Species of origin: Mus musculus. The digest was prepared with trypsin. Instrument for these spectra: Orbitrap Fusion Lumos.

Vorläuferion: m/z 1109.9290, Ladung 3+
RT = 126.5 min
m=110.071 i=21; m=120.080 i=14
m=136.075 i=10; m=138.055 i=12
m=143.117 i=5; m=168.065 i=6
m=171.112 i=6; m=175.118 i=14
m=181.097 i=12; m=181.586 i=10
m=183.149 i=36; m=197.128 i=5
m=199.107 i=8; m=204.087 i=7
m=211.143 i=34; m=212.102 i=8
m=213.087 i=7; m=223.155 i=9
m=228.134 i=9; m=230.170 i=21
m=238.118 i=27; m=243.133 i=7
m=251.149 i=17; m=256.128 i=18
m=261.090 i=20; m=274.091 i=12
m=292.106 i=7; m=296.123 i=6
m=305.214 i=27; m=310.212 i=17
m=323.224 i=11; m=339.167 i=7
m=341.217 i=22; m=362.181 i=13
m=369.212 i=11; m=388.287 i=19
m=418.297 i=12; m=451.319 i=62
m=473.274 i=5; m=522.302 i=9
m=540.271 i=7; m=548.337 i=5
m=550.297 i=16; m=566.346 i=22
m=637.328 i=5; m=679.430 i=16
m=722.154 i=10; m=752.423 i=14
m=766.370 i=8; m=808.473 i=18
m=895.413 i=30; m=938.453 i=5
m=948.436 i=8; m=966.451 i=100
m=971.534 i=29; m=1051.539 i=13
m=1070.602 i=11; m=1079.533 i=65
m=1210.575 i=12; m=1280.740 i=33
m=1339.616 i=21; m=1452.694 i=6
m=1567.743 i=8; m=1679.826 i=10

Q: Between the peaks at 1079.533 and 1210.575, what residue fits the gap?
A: The separation is 131.042, consistent with methionine (M) at residue mass 131.040.

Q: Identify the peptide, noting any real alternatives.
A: HLEGLSEEAIMELNLPTGIPIVYELDK[TMTpro]
Certainty: 99%

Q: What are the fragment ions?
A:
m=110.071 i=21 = imm. H; m=120.080 i=14 = n/a
m=136.075 i=10 = imm. Y; m=138.055 i=12 = n/a
m=143.117 i=5 = internal GL-CO; m=168.065 i=6 = n/a
m=171.112 i=6 = internal GL; m=175.118 i=14 = n/a
m=181.097 i=12 = internal PT-H2O; m=181.586 i=10 = n/a
m=183.149 i=36 = internal LP-CO; m=197.128 i=5 = n/a
m=199.107 i=8 = internal PT; m=204.087 i=7 = n/a
m=211.143 i=34 = internal LP; m=212.102 i=8 = n/a
m=213.087 i=7 = n/a; m=223.155 i=9 = a2
m=228.134 i=9 = internal LN; m=230.170 i=21 = n/a
m=238.118 i=27 = internal PTG-H2O; m=243.133 i=7 = internal LE
m=251.149 i=17 = b2; m=256.128 i=18 = internal PTG
m=261.090 i=20 = internal ME; m=274.091 i=12 = n/a
m=292.106 i=7 = n/a; m=296.123 i=6 = n/a
m=305.214 i=27 = whole tag; m=310.212 i=17 = internal PIV
m=323.224 i=11 = n/a; m=339.167 i=7 = n/a
m=341.217 i=22 = internal LNL; m=362.181 i=13 = b3-H2O
m=369.212 i=11 = internal LPTG; m=388.287 i=19 = n/a
m=418.297 i=12 = n/a; m=451.319 i=62 = y1
m=473.274 i=5 = internal PIVY; m=522.302 i=9 = a5
m=540.271 i=7 = b10++; m=548.337 i=5 = y2-H2O
m=550.297 i=16 = b5; m=566.346 i=22 = y2
m=637.328 i=5 = b6; m=679.430 i=16 = y3
m=722.154 i=10 = n/a; m=752.423 i=14 = n/a
m=766.370 i=8 = b7; m=808.473 i=18 = y4
m=895.413 i=30 = b8; m=938.453 i=5 = a9
m=948.436 i=8 = b9-H2O; m=966.451 i=100 = b9
m=971.534 i=29 = y5; m=1051.539 i=13 = a10
m=1070.602 i=11 = y6; m=1079.533 i=65 = b10
m=1210.575 i=12 = b11; m=1280.740 i=33 = y8
m=1339.616 i=21 = b12; m=1452.694 i=6 = b13
m=1567.743 i=8 = n/a; m=1679.826 i=10 = b15

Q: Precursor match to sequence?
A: The calculated value is m/z 1109.9288, and the resulting error is +0.2 ppm.

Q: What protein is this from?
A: Phosphoglycerate mutase 1 (Pgam1, Q9DBJ1), residues 196 to 222.

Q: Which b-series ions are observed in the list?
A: b2, b5, b6, b7, b8, b9, b10, b11, b12, b13 and b15.